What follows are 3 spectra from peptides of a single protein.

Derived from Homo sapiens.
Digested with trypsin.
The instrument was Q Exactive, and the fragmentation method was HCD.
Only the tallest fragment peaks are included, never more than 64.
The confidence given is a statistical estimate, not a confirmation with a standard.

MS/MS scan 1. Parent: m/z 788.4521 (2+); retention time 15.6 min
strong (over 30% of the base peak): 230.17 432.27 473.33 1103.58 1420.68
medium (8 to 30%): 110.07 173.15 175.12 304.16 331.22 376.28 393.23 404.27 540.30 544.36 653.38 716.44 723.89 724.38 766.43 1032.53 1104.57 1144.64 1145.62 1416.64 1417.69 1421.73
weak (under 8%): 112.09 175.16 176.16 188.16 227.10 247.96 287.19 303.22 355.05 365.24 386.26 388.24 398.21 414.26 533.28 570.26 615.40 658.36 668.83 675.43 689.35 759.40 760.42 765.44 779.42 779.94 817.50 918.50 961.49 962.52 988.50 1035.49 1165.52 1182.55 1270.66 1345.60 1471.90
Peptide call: (+229.16)-TTPETTTAAPK(+229.16) (very strong, 99%)
Peak annotations:
int. PE: 227.10
cleaved tag: 230.17
a1: 303.22
b1: 331.22
y1: 376.28
a2: 404.27
b2-H2O: 414.26
b2: 432.27
y2: 473.33
y3: 544.36
y4: 615.40
b4: 658.36
y5: 716.44
b5: 759.40
p-NH3 2+: 779.94
y6: 817.50
b7: 961.49
b8: 1032.53
b9: 1103.58
y9: 1144.64

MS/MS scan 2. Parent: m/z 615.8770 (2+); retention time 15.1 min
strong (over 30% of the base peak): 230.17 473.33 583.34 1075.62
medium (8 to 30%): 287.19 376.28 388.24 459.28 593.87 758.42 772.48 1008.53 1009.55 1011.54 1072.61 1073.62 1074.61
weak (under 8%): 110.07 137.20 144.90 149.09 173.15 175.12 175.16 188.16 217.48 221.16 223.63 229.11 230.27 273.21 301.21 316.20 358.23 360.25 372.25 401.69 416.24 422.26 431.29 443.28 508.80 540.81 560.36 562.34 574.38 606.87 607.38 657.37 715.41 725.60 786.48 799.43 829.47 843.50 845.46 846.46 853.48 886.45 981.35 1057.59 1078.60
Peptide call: (+229.16)-GTAPTTPK(+229.16) (very strong, 99%)
Peak annotations:
cleaved tag: 230.17
b1: 287.19
a2: 360.25
y1: 376.28
b2: 388.24
y6 2+: 422.26
a3: 431.29
b3: 459.28
y2: 473.33
y3: 574.38
p-H2O 2+: 606.87
b5: 657.37
b6: 758.42
y5: 772.48
y6: 843.50

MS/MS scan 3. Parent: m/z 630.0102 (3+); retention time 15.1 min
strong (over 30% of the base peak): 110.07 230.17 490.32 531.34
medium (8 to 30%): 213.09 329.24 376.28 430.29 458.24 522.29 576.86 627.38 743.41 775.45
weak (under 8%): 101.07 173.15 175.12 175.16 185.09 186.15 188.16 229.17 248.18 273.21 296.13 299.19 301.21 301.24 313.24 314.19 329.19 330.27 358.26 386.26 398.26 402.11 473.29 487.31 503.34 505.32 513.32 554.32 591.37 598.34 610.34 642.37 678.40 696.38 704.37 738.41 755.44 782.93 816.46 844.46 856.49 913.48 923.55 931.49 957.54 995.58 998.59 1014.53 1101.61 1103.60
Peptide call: (+229.16)-VTTPDTSTTQHNK(+229.16) (very strong, 99%)
Peak annotations:
imm Q: 101.07
imm H: 110.07
int. PD-CO: 185.09
int. PD: 213.09
cleaved tag: 230.17
a1: 301.24
y3 2+: 314.19
b1: 329.24
y1-H2O: 358.26
y1: 376.28
b2: 430.29
y2-NH3: 473.29
y2: 490.32
a3: 503.34
b3-H2O: 513.32
b3: 531.34
y3: 627.38
y4-NH3: 738.41
b5: 743.41
y4: 755.44
b6: 844.46
y5: 856.49
b7-H2O: 913.48
b7: 931.49
y6: 957.54
b8-H2O: 1014.53

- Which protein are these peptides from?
  Proteoglycan 4 (PRG4, Q92954).

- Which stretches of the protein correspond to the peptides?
  VTTPDTSTTQHNK (233-245), GTAPTTPK (756-763), TTPETTTAAPK (926-936).

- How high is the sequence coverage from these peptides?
  Covered residues: 32/1404 (2%).